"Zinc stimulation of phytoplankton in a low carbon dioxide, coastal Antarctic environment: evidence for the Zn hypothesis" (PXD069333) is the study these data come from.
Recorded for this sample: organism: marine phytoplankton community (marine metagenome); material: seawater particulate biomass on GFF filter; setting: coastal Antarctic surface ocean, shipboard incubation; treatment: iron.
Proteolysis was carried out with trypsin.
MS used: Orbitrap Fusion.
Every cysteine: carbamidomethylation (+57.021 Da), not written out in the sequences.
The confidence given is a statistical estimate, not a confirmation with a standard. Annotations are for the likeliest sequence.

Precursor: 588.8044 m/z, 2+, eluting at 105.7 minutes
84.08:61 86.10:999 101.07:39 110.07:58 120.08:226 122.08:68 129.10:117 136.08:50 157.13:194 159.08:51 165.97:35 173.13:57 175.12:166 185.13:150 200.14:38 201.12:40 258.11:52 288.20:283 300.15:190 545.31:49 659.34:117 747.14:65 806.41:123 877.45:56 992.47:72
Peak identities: no ion series assigned
Putative peptide: no reliable match